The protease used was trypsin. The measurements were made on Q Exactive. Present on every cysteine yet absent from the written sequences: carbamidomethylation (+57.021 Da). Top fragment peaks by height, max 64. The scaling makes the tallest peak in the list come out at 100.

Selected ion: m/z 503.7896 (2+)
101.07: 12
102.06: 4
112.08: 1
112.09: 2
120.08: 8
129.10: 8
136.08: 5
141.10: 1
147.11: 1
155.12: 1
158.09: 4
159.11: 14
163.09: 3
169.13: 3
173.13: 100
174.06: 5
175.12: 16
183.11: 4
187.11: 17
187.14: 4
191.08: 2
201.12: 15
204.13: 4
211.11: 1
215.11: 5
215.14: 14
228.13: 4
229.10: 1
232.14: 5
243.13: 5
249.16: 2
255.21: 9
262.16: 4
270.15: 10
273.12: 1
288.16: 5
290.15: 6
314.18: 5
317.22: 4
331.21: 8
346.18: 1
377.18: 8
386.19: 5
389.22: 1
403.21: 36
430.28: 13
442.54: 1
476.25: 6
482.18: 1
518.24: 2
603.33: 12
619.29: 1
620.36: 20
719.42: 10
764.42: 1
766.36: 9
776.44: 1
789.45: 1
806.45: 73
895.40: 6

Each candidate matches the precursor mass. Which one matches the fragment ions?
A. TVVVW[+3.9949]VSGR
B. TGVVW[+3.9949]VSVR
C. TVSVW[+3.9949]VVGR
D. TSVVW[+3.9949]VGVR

C, peptide TVSVW[+3.9949]VVGR.

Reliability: 90%
Fragment assignments: R-17 immonium 112.09, y1-17 158.09, int(VS-28) 159.11, a2 173.13, y1 175.12, b2-18 183.11, int(VS) 187.11, b2 201.12, y2-17 215.11, y2 232.14, int(VW[+3.9949]-28) 262.16, b3-18 270.15, b3 288.16, int(VW[+3.9949]) 290.15, y3-17 314.18, y3 331.21, int(SVW[+3.9949]) 377.18, int(VW[+3.9949]V) 389.22, y4 430.28, int(VSVW[+3.9949]) 476.25, y5-17 603.33, y5 620.36, y6 719.42, y7 806.45